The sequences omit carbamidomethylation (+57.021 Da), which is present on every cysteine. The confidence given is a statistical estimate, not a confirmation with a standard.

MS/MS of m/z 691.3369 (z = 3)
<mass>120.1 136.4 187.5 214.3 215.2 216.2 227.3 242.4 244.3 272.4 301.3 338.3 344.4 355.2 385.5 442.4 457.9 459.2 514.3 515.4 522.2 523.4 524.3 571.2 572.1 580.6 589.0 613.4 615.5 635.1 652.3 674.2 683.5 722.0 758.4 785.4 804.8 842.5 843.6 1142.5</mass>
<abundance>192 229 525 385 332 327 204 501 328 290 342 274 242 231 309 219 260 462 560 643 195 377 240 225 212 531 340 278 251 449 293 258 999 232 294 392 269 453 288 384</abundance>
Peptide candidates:
* NETDESQIQLAGGDVELPR with an M+1 precursor (very likely)
Molecular formula: C85H139N25O35 | Monoisotopic mass: 2069.9865 Da | Intensity explained: 28% | Stretches of unproven order: N1-E2, T3-E5, S6-Q9, L10-A11, G13-D14, P18-R19
Ion assignments:
ion	m/z
y4	514.3
y8	842.5
y7	785.4
b9++	523.4
b5	589.0
b2	244.3
y3	385.5
y2	272.4
y8 isotope	843.6
y5	613.4
b11++	615.5

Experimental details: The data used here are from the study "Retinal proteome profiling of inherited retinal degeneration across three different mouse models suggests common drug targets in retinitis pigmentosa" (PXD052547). Taxon: Mus musculus. The sample: material: retina; genotype: RhoP23H/WT heterozygous; health: retinitis pigmentosa model (autosomal dominant). The protease used was trypsin. MS/MS on Orbitrap Fusion Lumos, fragmentation by HCD. Fragment masses are of low resolution, good to about 0.5 m/z.